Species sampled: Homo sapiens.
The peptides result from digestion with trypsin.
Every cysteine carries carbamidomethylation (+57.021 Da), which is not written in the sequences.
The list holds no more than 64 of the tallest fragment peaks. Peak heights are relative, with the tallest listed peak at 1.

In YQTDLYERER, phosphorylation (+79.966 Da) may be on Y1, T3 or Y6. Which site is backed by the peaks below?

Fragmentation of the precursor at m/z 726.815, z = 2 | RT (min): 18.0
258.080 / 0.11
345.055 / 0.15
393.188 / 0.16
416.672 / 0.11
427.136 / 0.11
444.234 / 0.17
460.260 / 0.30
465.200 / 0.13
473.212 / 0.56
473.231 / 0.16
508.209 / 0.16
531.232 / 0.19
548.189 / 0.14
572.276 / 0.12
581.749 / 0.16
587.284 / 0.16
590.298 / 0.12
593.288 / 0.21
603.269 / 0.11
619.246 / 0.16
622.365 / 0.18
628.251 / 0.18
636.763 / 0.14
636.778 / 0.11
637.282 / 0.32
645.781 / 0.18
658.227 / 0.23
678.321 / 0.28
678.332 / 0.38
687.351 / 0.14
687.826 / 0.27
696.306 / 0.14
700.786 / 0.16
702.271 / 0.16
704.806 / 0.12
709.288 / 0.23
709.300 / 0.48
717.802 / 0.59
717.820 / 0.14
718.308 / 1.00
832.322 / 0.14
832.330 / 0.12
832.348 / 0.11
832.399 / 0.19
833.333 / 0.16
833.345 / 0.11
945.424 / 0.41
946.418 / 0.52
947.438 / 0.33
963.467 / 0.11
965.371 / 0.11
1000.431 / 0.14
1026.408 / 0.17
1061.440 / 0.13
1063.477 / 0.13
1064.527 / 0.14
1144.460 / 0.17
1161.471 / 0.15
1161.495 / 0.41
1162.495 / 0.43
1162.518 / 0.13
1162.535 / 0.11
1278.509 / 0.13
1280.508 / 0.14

Compatible with y6²⁺ at 473.212, b4 at 508.209 and y6 at 945.424: Y6. Not compatible: T3. Y6 fits y6²⁺ at 473.212, y6 at 945.424 and y8 at 1161.495; the alternative, Y1, fails to. The modification sits at Y6, so the peptide is YQTDLY[+79.9663]ERER.

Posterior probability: 0.99
Ions assigned: y5²⁺ (416.67), y3 (460.26), y6²⁺ (473.21), b4 (508.21), y4-NH3 (572.28), b5-H2O (603.27), y9-NH3²⁺ (636.76), internal Y[+79.9663]ERE (658.23), p-H2O²⁺ (717.80), p-NH3²⁺ (718.31), y5 (832.33), y6 (945.42), y8-NH3 (1144.46), y8 (1161.50), y8+i (1162.50), b9 (1278.51)